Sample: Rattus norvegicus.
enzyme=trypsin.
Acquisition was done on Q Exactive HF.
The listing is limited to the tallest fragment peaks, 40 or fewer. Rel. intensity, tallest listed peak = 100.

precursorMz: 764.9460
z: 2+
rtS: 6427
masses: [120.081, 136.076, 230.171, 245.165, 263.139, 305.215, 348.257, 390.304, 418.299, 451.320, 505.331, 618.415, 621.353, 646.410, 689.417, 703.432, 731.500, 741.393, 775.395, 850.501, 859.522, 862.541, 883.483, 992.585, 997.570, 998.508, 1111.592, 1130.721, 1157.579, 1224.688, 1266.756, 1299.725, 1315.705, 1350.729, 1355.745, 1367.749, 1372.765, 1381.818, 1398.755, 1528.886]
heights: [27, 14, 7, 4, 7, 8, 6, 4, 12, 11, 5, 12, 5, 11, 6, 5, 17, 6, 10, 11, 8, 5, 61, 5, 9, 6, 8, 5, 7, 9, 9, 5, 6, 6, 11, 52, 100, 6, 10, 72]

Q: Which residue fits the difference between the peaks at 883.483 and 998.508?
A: Between the peaks lies a gap of 115.025, matching aspartate (D), for which the residue mass is 115.027.

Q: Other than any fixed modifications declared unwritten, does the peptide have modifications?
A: Yes; a TMTpro tag on the N-terminus.

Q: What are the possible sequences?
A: (tmtpro)-LLDGFFIRPF
Reliability: very strong

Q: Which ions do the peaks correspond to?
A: 120.081 is Imm-F, 263.139 is y2, 305.215 is tag ion, 390.304 is a1, 418.299 is b1, 618.415 is a3, 646.410 is b3, 703.432 is b4, 850.501 is b5, 883.483 is y7, 997.570 is b6, 998.508 is y8, 1111.592 is y9, 1266.756 is b8, 1528.886 is parent

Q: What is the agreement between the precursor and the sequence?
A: Error in ppm: 0.0 (calculated m/z 764.9460).

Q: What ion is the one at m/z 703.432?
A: The ion b4 accounts for m/z 703.432: the first 4 residues (LLDG), charge 1+.

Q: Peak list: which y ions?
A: y2, y7, y8 and y9.

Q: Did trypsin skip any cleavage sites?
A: None present.